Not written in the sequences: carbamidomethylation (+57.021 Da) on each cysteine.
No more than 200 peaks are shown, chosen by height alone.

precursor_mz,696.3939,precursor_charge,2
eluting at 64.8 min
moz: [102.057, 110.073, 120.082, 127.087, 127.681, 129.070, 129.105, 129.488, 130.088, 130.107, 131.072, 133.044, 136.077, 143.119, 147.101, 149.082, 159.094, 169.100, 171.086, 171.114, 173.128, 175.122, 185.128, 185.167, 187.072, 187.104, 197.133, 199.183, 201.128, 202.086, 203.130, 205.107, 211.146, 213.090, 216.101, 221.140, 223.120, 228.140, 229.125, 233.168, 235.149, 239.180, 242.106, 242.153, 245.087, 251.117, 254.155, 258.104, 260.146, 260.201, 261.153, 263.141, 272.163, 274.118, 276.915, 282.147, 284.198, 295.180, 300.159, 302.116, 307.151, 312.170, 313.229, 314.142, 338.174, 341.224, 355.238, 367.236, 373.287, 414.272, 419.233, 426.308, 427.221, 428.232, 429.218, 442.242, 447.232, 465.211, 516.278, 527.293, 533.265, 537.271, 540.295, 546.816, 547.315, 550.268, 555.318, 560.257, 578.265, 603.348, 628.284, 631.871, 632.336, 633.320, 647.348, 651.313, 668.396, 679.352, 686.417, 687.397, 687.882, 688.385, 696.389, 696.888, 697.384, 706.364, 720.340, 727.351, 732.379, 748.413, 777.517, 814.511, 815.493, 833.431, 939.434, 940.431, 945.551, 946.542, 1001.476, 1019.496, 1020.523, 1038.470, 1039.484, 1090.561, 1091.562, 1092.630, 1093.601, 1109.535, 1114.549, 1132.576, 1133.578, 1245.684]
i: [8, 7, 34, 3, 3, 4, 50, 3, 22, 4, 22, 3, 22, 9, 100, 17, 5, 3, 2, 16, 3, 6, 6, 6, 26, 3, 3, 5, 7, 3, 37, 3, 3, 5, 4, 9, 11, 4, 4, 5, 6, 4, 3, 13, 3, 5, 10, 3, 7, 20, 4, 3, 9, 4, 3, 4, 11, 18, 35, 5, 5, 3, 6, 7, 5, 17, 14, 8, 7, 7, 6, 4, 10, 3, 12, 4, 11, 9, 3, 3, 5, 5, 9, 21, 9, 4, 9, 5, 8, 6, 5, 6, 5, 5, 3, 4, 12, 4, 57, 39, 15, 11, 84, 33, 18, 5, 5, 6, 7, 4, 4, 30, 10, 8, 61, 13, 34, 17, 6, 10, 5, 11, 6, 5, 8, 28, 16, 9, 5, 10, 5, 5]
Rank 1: EGIFMKPSELLK (99%)
PTMs: none | Chemical formula: C64H106N14O18S | Calculated mass: 1390.7530 Da | Precursor error: +14.5 ppm | Matched intensity: 47% | Bonds covered: 8 of 11 | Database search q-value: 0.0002 | Taxon: Homo sapiens | Observed mass: 1390.773 Da
Fragment matches: a1 102.057; immonium F 120.082; y1-H2O 129.105; y1-NH3 130.088; y1-H2O isotope 130.107; b2 187.072; y2 260.201; a3 272.163; b3-H2O 282.147; b3 300.159; y3 373.287; a4 419.233; int(PSEL) 427.221; b4-H2O 429.218; b4 447.232; y9++ 546.816; y9++ isotope 547.315; b5-H2O 560.257; b5 578.265; y10++ 603.348; y11++ 631.871; y6-H2O 668.396; y6 686.417; precursor-H2O++ 687.397; precursor-NH3++ 687.882; precursor-NH3++ isotope 688.385; precursor++ 696.389; precursor++ isotope 696.888; precursor++ 2nd isotope 697.384; b6 706.364; y7 814.511; y8 945.551; b9-H2O 1001.476; b9 1019.496; y9 1092.630; b10-H2O 1114.549; b10 1132.576; b10 isotope 1133.578; y11-NH3 1245.684

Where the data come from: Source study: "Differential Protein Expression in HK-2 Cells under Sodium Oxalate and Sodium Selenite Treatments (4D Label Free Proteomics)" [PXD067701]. The sample under study is from Homo sapiens. Conditions of this sample: strain: HK-2; material: cells. Digest: trypsin. Instrument = Q Exactive; fragmentation = HCD.